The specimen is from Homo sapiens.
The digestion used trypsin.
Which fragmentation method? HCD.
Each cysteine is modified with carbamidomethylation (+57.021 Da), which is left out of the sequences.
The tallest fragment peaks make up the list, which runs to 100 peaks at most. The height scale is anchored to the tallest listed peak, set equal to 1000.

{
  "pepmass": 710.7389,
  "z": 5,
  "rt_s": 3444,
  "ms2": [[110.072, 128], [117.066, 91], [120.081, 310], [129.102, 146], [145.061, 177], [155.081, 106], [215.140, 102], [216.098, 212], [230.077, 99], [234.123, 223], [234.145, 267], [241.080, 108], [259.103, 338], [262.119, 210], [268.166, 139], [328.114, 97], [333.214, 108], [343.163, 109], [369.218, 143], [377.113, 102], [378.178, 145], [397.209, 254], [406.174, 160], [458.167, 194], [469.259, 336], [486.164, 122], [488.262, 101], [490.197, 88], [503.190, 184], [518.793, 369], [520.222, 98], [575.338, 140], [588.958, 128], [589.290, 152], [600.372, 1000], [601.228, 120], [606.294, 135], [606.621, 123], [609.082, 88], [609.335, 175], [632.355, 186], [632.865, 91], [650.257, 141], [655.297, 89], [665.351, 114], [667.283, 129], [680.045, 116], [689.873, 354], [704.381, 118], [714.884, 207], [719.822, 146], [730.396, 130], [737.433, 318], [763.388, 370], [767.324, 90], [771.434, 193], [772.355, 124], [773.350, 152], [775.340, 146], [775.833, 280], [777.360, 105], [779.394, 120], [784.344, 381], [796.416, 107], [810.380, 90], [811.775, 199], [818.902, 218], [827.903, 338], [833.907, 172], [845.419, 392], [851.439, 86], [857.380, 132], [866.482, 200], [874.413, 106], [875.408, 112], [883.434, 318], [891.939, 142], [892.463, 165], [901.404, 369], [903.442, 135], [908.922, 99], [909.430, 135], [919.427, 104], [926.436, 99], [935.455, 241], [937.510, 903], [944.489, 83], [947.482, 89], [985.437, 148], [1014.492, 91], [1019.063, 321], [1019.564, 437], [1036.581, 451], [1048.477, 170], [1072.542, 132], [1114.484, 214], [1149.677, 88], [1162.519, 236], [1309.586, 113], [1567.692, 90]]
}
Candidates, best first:
1. SGNFNFGAYHTLEEISQEM(ox)DNLVAEHPGLVSK (confident, 99%)
Calculated mass: 3548.6518 Da | Bond coverage: 22 of 31 | Order not fixed by the main ion series: S1-G2, G7-L12, P27-L29, S31-K32
Peaks accounted for:
110.072 → imm(H)
117.066 → a2
120.081 → imm(F)
129.102 → y1-H2O
145.061 → b2
155.081 → int PG
215.140 → y4-NH3++
216.098 → int SQ
230.077 → int DN
234.123 → int NF-CO
234.145 → y2
259.103 → b3
262.119 → int NF
268.166 → int PGL
333.214 → y3
343.163 → int DNL
369.218 → y7++
377.113 → int M(ox)DN
378.178 → a4
406.174 → b4
469.259 → y9++
490.197 → int M(ox)DNL
503.190 → b5-NH3
518.793 → y10++
520.222 → b5
575.338 → y11++
600.372 → y6
632.355 → y12++
650.257 → b6-NH3
655.297 → b12++
667.283 → b6
689.873 → y13++
719.822 → b13++
737.433 → y7
763.388 → y14++
775.340 → b14-H2O++
775.833 → b14-NH3++
784.344 → b14++
818.902 → y15-H2O++
827.903 → y15++
866.482 → y8
875.408 → b16-H2O++
883.434 → y16-NH3++
891.939 → y16++
935.455 → y17++
937.510 → y9
1019.564 → y10-NH3
1036.581 → y10
1149.677 → y11
1309.586 → b12
1567.692 → b14